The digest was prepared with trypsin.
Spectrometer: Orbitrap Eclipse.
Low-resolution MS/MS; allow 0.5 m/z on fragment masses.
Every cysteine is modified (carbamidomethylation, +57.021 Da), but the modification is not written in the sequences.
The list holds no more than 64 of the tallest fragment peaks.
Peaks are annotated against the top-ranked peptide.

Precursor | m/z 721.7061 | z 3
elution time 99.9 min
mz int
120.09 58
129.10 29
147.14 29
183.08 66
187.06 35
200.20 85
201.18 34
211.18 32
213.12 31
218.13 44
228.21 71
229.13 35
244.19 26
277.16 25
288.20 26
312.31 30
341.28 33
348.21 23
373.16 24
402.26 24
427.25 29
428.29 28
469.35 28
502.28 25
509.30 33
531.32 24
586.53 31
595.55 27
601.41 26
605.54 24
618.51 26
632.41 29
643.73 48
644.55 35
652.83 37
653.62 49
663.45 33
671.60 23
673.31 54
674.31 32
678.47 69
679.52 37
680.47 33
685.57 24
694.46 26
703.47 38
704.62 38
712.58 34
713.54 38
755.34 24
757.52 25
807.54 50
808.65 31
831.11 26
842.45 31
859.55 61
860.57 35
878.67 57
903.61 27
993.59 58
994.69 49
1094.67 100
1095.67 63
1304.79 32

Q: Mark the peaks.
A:
mz,ion
147.14,y_1
218.13,y_2
402.26,y_4
531.32,y_5
678.47,y_6
807.54,y_7
878.67,y_8
993.59,y_9
1094.67,y_10
1304.79,y_12
652.83,y_12++
228.21,b_2
341.28,b_3
469.35,b_4
859.55,b_8
643.73,b_12++
129.10,y_1-H2O
595.55,y_11-H2O++
211.18,b_2-NH3
200.20,a_2 or y_2-H2O
120.09,F immonium
679.52,y_6 M+1
808.65,y_7 M+1
860.57,b_8 M+1
1095.67,y_10 M+1

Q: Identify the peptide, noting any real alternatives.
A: {"NILQGFGEPLTDAEFEAIAK": "high"}

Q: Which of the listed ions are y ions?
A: y1, y2, y4, y5, y6, y7, y8, y9, y10 and y12.

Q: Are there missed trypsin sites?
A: Zero.

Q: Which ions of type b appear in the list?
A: b2, b3, b4, b8 and b12.